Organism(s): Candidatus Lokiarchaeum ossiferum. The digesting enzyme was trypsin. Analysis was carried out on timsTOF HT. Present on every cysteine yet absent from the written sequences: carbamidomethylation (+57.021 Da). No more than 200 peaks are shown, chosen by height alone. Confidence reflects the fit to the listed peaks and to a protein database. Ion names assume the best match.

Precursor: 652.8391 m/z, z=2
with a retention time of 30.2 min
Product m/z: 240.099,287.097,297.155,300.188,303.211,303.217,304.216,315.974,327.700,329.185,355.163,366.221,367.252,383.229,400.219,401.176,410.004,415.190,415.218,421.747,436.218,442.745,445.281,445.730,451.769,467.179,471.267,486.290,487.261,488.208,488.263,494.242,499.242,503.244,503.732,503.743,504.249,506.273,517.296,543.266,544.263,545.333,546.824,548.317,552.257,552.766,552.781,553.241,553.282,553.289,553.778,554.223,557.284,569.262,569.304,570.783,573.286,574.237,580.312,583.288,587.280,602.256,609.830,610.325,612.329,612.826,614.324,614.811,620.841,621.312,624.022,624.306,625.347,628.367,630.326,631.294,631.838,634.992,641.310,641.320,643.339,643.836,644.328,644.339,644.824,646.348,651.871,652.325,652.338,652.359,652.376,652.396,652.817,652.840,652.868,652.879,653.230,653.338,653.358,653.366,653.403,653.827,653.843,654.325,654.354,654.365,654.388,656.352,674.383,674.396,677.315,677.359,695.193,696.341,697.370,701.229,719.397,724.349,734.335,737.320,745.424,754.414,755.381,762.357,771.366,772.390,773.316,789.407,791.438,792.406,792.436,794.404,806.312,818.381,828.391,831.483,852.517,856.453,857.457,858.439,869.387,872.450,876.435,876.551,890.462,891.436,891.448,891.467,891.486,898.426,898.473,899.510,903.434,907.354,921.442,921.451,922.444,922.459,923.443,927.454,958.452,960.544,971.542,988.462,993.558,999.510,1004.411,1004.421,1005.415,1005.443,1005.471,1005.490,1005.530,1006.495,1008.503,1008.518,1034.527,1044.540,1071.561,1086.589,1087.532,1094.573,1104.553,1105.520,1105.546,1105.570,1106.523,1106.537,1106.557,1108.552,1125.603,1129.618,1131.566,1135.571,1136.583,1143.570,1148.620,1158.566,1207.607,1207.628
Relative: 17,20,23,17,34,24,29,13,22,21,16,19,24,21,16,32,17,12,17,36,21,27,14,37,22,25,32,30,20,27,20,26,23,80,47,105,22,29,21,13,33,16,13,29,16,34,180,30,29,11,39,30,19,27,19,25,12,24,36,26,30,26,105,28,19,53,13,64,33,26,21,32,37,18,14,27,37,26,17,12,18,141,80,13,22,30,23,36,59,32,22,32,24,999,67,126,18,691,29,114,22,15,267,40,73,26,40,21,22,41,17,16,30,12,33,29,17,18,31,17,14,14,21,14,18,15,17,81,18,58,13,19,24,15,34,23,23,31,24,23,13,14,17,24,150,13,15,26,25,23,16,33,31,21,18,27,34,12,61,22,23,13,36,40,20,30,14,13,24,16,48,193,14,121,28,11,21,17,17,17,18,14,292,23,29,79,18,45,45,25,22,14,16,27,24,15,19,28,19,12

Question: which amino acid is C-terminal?
Lysine [K].

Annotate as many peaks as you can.
  303.21 y2
  545.33 y4
  674.38 y5
  789.41 y6
  890.46 y7
  445.73 y7^2
  1005.49 y8
  503.24 y8^2
  1104.55 y9
  552.78 y9^2
  300.19 b3
  415.22 b4
  631.29 b6
  1158.57 b10
  329.19 y5-17^2
  772.39 y6-17
  872.45 y7-18
  988.46 y8-17
  494.24 y8-18^2
  1087.53 y9-17
  544.26 y9-17^2
  570.78 b10-18^2
  643.84 precursor-18^2
  644.33 precursor-17^2
  652.84 precursor^2
  553.28 y9^2 isotope
  644.34 precursor-18^2 isotope
  644.82 precursor-17^2 isotope
  891.47 y7 isotope
  1006.50 y8 isotope

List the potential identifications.
SIVDTDELERK, secure, 99%